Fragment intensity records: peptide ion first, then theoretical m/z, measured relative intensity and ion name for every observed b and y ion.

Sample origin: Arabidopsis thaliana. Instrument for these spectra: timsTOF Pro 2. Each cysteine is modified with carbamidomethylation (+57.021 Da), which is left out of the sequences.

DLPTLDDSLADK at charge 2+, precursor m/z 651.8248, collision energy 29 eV
[
763.347 (100) = y_7+
533.293 (95) = y_5+
427.219 (64) = b_4+
876.431 (64) = y_8+
977.479 (64) = y_9+
1074.531 (58) = y_10+
540.303 (28) = b_5+
648.320 (20) = y_6+
]

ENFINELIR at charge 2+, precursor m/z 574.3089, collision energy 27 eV
[
530.330 (100) = y_4+
391.161 (78) = b_3+
644.373 (77) = y_5+
757.457 (68) = y_6+
904.525 (63) = y_7+
401.287 (46) = y_3+
288.203 (35) = y_2+
]

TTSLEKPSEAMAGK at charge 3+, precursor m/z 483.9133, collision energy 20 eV
[
459.739 (100) = y_9++
624.319 (86) = y_12++
477.249 (81) = y_5+
524.261 (68) = y_10++
674.842 (60) = y_13++
580.803 (51) = y_11++
790.376 (45) = y_8+
918.471 (23) = y_9+
652.314 (22) = b_13++
]

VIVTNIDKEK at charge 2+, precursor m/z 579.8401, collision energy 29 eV
[
519.277 (100) = y_4+
847.452 (60) = y_7+
213.160 (48) = b_2+
276.155 (43) = y_2+
1012.567 (43) = b_9+
746.404 (40) = y_6+
1059.604 (35) = y_9+
404.250 (30) = y_3+
640.403 (27) = b_6+
632.361 (25) = y_5+
946.520 (24) = y_8+
]

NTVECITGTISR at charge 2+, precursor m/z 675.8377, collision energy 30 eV
[
1036.509 (100) = y_9+
533.304 (91) = y_5+
747.436 (86) = y_7+
634.352 (77) = y_6+
262.151 (65) = y_2+
1135.578 (65) = y_10+
444.209 (55) = b_4+
875.393 (45) = b_8+
907.467 (45) = y_8+
717.324 (27) = b_6+
604.240 (16) = b_5+
]

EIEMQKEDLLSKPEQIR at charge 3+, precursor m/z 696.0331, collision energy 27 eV
[
664.364 (100) = y_11++
922.483 (93) = y_15++
429.246 (91) = y_7++
542.330 (68) = y_9++
642.357 (44) = y_5+
770.452 (41) = y_6+
792.441 (40) = y_13++
1316.640 (36) = b_11+
1116.524 (30) = b_9+
1003.440 (29) = b_8+
857.484 (24) = y_7+
]

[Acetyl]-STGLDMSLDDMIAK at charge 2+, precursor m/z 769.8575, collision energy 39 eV
[
1023.485 (100) = y_9+
288.119 (88) = b_3+
892.444 (63) = y_8+
805.412 (44) = y_7+
1138.512 (14) = y_10+
]

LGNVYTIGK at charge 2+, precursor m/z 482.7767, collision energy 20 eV
[
418.266 (100) = y_4+
818.441 (93) = b_8+
547.287 (66) = b_5+
851.462 (64) = y_8+
581.329 (45) = y_5+
648.335 (37) = b_6+
794.441 (32) = y_7+
384.224 (23) = b_4+
680.398 (20) = y_6+
]

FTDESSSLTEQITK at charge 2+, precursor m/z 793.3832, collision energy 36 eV
[
754.289 (100) = b_7+
832.477 (91) = y_7+
919.509 (86) = y_8+
1006.542 (80) = y_9+
364.150 (58) = b_3+
1337.643 (56) = y_12+
580.225 (52) = b_5+
719.393 (48) = y_6+
867.373 (45) = b_8+
1093.573 (29) = y_10+
]

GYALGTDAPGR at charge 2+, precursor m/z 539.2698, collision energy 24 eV
[
673.326 (100) = y_7+
400.230 (49) = y_4+
515.257 (38) = y_5+
616.305 (36) = y_6+
749.346 (29) = b_8+
292.129 (29) = b_3+
857.448 (28) = y_9+
405.213 (27) = b_4+
786.410 (7) = y_8+
]

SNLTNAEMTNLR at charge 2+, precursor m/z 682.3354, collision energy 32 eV
[
402.246 (100) = y_3+
315.166 (57) = b_3+
763.377 (53) = y_6+
601.294 (46) = b_6+
416.214 (43) = b_4+
948.457 (42) = y_8+
834.414 (35) = y_7+
503.294 (33) = y_4+
1049.504 (23) = y_9+
634.334 (20) = y_5+
]

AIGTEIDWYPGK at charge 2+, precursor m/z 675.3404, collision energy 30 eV
[
464.250 (100) = y_4+
1007.483 (77) = y_8+
1165.552 (51) = y_10+
650.330 (44) = y_5+
301.187 (34) = y_3+
765.357 (18) = y_6+
]

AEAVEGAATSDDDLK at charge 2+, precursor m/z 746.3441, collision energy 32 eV
[
605.278 (100) = y_5+
500.235 (96) = b_5+
793.357 (81) = y_7+
935.432 (70) = y_9+
992.453 (69) = y_10+
1121.496 (63) = y_11+
692.310 (55) = y_6+
490.251 (51) = y_4+
628.294 (29) = b_7+
1220.564 (20) = y_12+
]